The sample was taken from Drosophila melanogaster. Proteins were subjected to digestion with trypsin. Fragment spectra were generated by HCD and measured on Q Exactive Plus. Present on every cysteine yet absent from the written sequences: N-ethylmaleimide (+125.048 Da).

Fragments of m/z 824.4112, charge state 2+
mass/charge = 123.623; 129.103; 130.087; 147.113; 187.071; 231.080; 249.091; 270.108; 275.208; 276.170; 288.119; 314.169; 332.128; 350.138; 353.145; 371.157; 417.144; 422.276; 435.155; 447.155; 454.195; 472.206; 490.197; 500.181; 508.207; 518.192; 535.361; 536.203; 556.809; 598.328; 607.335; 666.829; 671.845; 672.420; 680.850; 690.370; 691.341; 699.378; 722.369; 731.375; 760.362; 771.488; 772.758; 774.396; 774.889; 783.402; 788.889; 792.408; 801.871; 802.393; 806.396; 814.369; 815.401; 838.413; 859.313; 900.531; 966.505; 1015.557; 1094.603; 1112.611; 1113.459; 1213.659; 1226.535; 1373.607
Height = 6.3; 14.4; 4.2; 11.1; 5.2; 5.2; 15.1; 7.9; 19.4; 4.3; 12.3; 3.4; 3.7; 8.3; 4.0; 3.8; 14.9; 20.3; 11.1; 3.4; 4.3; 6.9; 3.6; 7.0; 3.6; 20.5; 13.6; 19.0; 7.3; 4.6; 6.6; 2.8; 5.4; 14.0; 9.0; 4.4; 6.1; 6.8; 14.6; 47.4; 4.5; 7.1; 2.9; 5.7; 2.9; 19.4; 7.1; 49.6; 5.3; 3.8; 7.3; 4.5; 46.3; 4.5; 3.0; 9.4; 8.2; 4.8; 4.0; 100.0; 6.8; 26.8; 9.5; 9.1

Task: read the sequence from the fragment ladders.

Precursor: m/z 824.4112; charge: 2+; neutral mass: 1646.808 Da.

The y ions, taken from the C-terminus, build up from water plus a proton (19.018):
y1 147.113: +128.095 = K
y2 275.208: +128.095 = K
y3 422.276: +147.068 = F
y4 535.361: +113.085 = L/I
y5 672.420: +137.059 = H
y6 771.488: +99.068 = V
y7 900.531: +129.043 = E
y8 1015.557: +115.026 = D
y9 1112.611: +97.054 = P
y10 1213.659: +101.048 = T
Step from the final y ion to the whole peptide (MH+): 434.16 = an unassigned stretch

b series from the N-terminal end, starting value H+ (1.007):
b(n) 187.071: +186.064 = possibly W, or A + D, or E + G (order not shown)
b(n) 288.119: +101.048 = T
b(n) 435.155: +147.036 = M(+15.99)
b(n) 536.203: +101.048 = T
b(n) 1113.459: +577.256 = an unassigned stretch
b(n) 1226.535: +113.076 = L/I
b(n) 1373.607: +147.072 = F
Mass difference, last b ion to MH+ minus H2O: 256.20 = a gap consistent with K + K

Putting the steps together: {186.064}TM[Oxidation]TPDEVHLFKK. This is not a full sequence. L = Leu or Ile.

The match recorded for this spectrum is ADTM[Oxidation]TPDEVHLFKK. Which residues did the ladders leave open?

The gap of 186.064 is AD, calculated 186.064.
Total: 1646.797 Da calculated, 1646.808 Da from the precursor.

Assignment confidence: 0.99
Fragment assignments: 147.113 [y1]; 275.208 [y2]; 422.276 [y3]; 535.361 [y4]; 672.420 [y5]; 771.488 [y6]; 900.531 [y7]; 1015.557 [y8]; 1112.611 [y9]; 556.809 [y9++]; 1213.659 [y10]; 607.335 [y10++]; 680.850 [y11++]; 731.375 [y12++]; 788.889 [y13++]; 187.071 [b2]; 288.119 [b3]; 435.155 [b4]; 536.203 [b5]; 1113.459 [b10]; 1226.535 [b11]; 1373.607 [b12]; 129.103 [y1-H2O]; 130.087 [y1-NH3]; 1094.603 [y9-H2O]; 598.328 [y10-H2O++]; 671.845 [y11-H2O++]; 699.378 [y12-CH4SO++]; 722.369 [y12-H2O++]; 270.108 [b3-H2O]; 371.157 [b4-CH4SO]; 417.144 [b4-H2O]; 472.206 [b5-CH4SO]; 518.192 [b5-H2O]; 859.313 [b8-H2O]; 508.207 [a5]; 792.408 [prec-CH4SO++]; 815.401 [prec-H2O++]; 231.080 [internal TM[Oxidation]-H2O]; 249.091 [internal TM[Oxidation]]; 276.170 [internal FK]; 332.128 [internal TM[Oxidation]T-H2O]; 350.138 [internal TM[Oxidation]T]; 691.341 [internal PDEVHL]